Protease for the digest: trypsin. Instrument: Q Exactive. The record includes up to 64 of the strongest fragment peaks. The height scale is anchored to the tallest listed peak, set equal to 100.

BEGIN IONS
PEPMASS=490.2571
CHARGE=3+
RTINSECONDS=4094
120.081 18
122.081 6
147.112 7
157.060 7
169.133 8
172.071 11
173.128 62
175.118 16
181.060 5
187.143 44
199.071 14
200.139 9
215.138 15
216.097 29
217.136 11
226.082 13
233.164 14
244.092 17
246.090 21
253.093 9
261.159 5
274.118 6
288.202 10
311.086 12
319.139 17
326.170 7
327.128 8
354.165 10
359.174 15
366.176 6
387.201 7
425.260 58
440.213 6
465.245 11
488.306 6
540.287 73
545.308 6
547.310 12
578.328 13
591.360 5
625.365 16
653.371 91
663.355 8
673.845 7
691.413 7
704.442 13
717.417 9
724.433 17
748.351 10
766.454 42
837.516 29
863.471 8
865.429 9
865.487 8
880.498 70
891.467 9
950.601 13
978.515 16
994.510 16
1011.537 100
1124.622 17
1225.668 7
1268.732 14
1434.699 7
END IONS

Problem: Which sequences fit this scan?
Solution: NETIMNIIDHIR (prob. 99%)

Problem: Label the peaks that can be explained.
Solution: 175.118 (y1) | 187.143 (int. TI-CO) | 215.138 (int. TI) | 216.097 (a2) | 226.082 (b2-H2O) | 244.092 (b2) | 246.090 (int. MN) | 253.093 (int. DH) | 288.202 (y2) | 327.128 (b3-H2O) | 359.174 (int. IMN) | 366.176 (int. IDH) | 425.260 (y3) | 440.213 (b4-H2O) | 540.287 (y4) | 653.371 (y5) | 766.454 (y6) | 863.471 (y7-NH3) | 880.498 (y7) | 994.510 (y8-NH3) | 1011.537 (y8) | 1124.622 (y9) | 1225.668 (y10)
Further peaks fit a co-eluting peptide: SLGNFILVHDIIK, charge 3, m/z 490.29; its peaks: 147.112 (y1) | 488.306 (y4) | 625.365 (y5) | 724.433 (y6) | 837.516 (y7) | 950.601 (y8) | 1268.732 (y11)